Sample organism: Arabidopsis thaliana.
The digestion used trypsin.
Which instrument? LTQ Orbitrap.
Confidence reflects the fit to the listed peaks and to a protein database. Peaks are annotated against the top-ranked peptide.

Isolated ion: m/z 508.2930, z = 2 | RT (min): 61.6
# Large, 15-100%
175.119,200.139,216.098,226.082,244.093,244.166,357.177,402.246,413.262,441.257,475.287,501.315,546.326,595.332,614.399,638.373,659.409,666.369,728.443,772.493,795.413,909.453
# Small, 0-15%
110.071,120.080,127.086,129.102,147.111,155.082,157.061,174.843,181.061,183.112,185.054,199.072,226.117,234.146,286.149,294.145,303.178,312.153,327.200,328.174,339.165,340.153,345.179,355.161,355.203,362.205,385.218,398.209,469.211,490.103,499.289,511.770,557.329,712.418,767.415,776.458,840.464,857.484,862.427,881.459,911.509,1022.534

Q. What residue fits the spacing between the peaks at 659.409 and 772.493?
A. The match is leucine or isoleucine (L/I): gap 113.084, residue mass 113.084.

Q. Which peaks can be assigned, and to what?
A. y1-H2O at 129.102, y1 at 147.111, a2 at 216.098, b2-H2O at 226.082, y2 at 234.146, b2 at 244.093, b3-H2O at 339.165, b3-NH3 at 340.153, y3-NH3 at 345.179, b3 at 357.177, y3 at 362.205, y4 at 475.287, precursor-H2O 2+ at 499.289, y5 at 546.326, y6 at 659.409, y7 at 772.493

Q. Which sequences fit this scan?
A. NELLALQSK
ID confidence: 99%
Probably mixed in: RGNLPGAENLVVQR, charge 3, m/z 508.29; its peaks: y1 at 175.119, y2 at 303.178, b3 at 328.174, y3 at 402.246, b4 at 441.257, y4 at 501.315, b6 at 595.332, y5 at 614.399, b7 at 666.369, y6 at 728.443, b8 at 795.413, y7 at 857.484, b9 at 909.453, b10 at 1022.534